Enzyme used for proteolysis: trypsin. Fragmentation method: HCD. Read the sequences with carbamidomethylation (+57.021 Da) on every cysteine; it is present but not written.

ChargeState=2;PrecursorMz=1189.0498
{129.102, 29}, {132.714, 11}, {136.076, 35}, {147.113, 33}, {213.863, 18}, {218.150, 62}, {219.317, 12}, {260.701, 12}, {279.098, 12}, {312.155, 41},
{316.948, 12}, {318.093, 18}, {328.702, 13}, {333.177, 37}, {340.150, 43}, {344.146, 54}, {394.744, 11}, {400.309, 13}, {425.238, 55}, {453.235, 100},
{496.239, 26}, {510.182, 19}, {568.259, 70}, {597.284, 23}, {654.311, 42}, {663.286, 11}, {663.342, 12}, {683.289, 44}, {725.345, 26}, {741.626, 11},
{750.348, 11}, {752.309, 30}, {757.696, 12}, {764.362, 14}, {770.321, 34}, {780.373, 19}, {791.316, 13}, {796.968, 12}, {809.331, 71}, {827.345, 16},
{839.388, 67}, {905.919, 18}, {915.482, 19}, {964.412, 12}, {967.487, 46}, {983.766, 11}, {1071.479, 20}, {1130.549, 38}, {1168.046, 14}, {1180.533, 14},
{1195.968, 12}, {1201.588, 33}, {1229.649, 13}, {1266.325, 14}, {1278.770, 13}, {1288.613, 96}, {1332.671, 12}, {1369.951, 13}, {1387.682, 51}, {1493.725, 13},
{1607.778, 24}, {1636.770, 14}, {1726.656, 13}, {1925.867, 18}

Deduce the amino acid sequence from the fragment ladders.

The neutral mass of the precursor (m/z 1189.0498, 2+) is 2376.085 Da.

Series: y; read from: C-terminus; start: water plus a proton (19.018):
y1 147.113: +128.095 = K
y2 218.150: +71.037 = A
y3 333.177: +115.027 = D
y4 496.239: +163.062 = Y
y5 597.284: +101.045 = T
y6 654.311: +57.027 = G
y7 725.345: +71.034 = A
y8 839.388: +114.043 = N
y9 967.487: +128.099 = K
y10 1130.549: +163.062 = Y
y11 1201.588: +71.039 = A
y12 1288.613: +87.025 = S
y13 1387.682: +99.069 = V
y15 1607.778: +220.096 = maybe G + Y; order not shown
Delta mass, final y ion to intact peptide (MH+): 769.31 = a gap of unknown composition

The b-ion series, read from the N-terminus, with a start of 1.007 (one proton):
b(n) 340.150: +339.143 = a gap of unknown composition
b(n) 453.235: +113.085 = L/I
b(n) 568.259: +115.024 = D
b(n) 683.289: +115.030 = D
b(n) 770.321: +87.032 = S
b(n) 827.345: +57.024 = G

Joining the ladders at b 827.345 and y 1387.682: 163.07 = Y

Reading, N- to C-terminus: <339.143>LDDSGYVSAYKNAGTYDAK (unresolved stretches are given as masses). Leu and Ile weigh the same, so both are written L.

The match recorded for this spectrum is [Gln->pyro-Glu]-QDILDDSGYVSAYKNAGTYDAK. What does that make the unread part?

The gap of 339.143 is [Gln->pyro-Glu]-QDI, calculated 339.143.
Total: 2376.076 Da calculated, 2376.085 Da from the precursor.

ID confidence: 99%
Ion assignments:
* 453.24 = b4+
* 1288.61 = y12+
* 809.33 = b8-H2O+
* 568.26 = b5+
* 839.39 = y8+
* 218.15 = y2+
* 425.24 = a4+
* 344.15 = internal LDD
* 1387.68 = y13+
* 967.49 = y9+
* 683.29 = b6+
* 340.15 = b3+
* 654.31 = y6+
* 312.16 = a3+
* 1130.55 = y10+
* 333.18 = y3+
* 136.08 = imm Y
* 770.32 = b7+
* 1201.59 = y11+
* 147.11 = y1+
* 752.31 = b7-H2O+
* 129.10 = y1-H2O+
* 496.24 = y4+
* 725.35 = y7+
* 1607.78 = y15+
* 597.28 = y5+
* 318.09 = internal DDS
* 827.35 = b8+
* 1180.53 = precursor-NH3++
* 279.10 = internal YD